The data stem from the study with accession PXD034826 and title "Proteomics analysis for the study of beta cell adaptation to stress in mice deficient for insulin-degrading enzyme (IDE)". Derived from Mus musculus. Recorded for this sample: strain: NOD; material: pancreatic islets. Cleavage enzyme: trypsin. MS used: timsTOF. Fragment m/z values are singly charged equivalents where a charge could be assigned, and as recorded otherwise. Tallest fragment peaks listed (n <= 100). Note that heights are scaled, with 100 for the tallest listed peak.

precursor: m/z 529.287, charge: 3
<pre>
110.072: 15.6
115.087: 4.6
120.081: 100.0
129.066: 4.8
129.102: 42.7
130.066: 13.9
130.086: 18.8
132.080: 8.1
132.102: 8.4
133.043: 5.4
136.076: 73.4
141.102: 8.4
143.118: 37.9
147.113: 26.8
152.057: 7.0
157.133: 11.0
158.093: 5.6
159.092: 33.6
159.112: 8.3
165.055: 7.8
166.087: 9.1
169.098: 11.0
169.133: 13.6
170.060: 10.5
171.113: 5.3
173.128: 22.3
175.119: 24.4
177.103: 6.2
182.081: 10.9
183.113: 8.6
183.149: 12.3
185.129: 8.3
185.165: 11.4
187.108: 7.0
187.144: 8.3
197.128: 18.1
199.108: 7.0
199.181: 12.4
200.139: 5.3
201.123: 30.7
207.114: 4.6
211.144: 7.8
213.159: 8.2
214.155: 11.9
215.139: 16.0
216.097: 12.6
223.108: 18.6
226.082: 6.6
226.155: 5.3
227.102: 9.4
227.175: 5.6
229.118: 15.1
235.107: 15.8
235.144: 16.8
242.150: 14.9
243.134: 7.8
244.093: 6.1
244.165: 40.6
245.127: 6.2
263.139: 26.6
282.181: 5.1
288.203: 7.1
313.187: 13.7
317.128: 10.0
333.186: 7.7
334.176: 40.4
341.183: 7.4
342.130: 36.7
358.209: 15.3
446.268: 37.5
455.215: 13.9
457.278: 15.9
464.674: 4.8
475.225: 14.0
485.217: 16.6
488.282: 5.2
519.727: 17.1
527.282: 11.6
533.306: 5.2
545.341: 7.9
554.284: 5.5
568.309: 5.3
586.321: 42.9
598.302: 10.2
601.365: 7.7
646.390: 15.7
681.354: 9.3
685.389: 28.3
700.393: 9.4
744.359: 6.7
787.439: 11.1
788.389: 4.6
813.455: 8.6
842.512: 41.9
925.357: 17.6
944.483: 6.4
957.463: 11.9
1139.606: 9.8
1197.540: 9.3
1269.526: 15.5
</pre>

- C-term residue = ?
  Lysine, K.

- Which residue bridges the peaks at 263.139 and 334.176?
  gap=71.037; residue=alanine (A); residue mass=71.037

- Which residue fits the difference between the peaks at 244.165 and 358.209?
  Taking the difference yields 114.044, in agreement with asparagine (N), residue mass 114.043.

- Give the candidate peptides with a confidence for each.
  VYALPEDLVEVNPK
Conf.: near certain, 99%

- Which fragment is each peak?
  y1-H2O 129.102
y1-NH3 130.086
immonium Y 136.076
y1 147.113
y2-H2O 226.155
a2 235.144
y2 244.165
b2-H2O 245.127
b2 263.139
internal-ALP 282.181
b3 334.176
y3-NH3 341.183
internal-PED 342.130
y3 358.209
internal-LPED 455.215
y4 457.278
internal-PEDLV 554.284
y5-H2O 568.309
y5 586.321
y6 685.389
b7 788.389
y10 1139.606

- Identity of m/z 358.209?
  The signal at m/z 358.209 corresponds to y3, namely the last 3 residues (NPK), charge 1+.